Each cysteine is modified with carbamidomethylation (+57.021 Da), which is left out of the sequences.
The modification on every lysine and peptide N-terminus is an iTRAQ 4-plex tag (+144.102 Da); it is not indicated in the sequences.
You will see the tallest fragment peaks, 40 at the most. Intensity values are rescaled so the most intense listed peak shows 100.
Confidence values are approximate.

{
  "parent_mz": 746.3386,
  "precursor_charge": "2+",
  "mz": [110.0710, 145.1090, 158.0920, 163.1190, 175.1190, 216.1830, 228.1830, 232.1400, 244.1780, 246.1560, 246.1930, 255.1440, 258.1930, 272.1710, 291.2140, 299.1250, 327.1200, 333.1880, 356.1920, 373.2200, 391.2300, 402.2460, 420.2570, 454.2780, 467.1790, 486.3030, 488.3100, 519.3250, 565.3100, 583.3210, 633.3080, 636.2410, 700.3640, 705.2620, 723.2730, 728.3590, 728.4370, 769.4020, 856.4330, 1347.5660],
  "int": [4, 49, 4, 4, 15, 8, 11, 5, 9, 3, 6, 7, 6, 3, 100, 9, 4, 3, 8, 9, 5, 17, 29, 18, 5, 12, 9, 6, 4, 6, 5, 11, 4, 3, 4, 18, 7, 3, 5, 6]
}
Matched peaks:
291.2140	y1 +K
454.2780	y2 +Y
583.3210	y3 +E
769.4020	y4 +W
856.4330	y5 +S
232.1400	b1 +S
636.2410	b4 +ECN[Deamidated]
723.2730	b5 +S
565.3100	y3-H2O
705.2620	b5-H2O
333.1880	a2
145.1090	tag ion
Putative peptide: SECN[Deamidated]SWEYK
Confidence: 98%
Chemical formula: C59[13C]6H94N14[15N]2O22S | Monoisotopic mass: 1490.6591 Da | Backbone bonds with an ion: 6 of 8 | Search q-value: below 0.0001 | Protein: Beta-defensin 18 (Defb18, Q30KP5) | Position in protein: 48-56 | Measured neutral mass: 1490.663 Da | Order not shown by the fragments: E2-N4

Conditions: Source species: Mus musculus. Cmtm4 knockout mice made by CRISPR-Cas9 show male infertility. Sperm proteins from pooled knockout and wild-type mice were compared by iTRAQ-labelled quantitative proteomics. Protein cleavage by trypsin. For these measurements the instrument was Q Exactive.